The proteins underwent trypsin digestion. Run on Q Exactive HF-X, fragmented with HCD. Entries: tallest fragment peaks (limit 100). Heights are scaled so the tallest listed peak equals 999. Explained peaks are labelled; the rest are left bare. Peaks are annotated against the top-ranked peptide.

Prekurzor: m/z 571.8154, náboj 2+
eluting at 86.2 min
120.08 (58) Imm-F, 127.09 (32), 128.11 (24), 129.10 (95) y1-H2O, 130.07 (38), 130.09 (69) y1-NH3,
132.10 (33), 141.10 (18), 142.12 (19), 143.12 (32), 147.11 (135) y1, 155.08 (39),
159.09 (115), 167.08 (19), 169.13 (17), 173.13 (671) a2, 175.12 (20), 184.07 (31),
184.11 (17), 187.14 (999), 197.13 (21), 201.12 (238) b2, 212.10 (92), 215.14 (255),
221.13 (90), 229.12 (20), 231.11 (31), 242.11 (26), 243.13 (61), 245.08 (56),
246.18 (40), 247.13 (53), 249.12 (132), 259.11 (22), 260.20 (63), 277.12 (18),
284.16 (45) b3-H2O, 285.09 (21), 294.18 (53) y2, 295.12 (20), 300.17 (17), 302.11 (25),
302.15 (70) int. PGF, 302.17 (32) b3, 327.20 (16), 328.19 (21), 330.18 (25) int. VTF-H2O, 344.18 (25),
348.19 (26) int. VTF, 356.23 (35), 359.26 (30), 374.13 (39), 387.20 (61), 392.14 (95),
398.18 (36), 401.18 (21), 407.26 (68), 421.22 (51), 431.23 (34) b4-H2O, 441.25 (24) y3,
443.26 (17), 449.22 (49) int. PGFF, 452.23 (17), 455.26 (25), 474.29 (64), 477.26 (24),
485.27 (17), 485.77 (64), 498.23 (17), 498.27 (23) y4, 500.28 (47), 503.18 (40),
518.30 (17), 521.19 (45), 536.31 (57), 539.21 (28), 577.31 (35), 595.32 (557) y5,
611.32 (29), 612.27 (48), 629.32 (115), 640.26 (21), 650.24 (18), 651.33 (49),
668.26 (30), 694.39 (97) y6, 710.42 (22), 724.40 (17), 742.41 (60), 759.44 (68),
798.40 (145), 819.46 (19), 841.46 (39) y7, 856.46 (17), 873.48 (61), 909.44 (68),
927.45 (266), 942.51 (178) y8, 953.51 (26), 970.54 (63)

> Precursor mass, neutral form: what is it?
1141.616 Da [(m/z − 1.00728) × 2].

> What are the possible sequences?
TVTFVPGFFK - 99%
Likely also present: TLEFDEFLK, charge 2, m/z 571.29; its peaks: b2 at 215.14; y2 at 260.20; b3 at 344.18; y3 at 407.26; y4 at 536.31; y5 at 651.33; y6 at 798.40; y7 at 927.45